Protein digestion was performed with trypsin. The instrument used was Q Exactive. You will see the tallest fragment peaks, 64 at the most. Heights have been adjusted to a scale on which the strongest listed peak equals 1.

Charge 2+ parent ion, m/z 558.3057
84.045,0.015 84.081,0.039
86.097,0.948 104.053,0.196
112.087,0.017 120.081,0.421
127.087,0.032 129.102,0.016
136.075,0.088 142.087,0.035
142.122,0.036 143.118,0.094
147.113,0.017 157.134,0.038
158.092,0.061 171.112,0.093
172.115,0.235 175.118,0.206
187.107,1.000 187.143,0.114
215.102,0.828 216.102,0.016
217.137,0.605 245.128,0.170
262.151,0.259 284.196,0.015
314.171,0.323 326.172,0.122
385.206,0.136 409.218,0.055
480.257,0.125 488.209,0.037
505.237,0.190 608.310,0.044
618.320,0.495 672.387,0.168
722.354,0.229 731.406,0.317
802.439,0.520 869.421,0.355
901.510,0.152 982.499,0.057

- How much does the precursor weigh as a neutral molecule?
  Computed: 1114.597 Da. Method: (m/z − 1.00728) × 2.

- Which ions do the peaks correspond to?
  84.05: E-H2O immonium, 86.10: L/I immonium, 112.09: R-NH3 immonium, 143.12: int. VA-CO, 158.09: y1-NH3+, 171.11: int. VA, 175.12: y1+, 187.11: a2+, 215.10: b2+, 262.15: y2+, 284.20: int. VAI, 314.17: b3+, 385.21: b4+, 488.21: y4-NH3+, 505.24: y4+, 618.32: y5+, 731.41: y6+, 802.44: y7+, 901.51: y8+

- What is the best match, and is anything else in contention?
  1) DVVAILNESR | 99%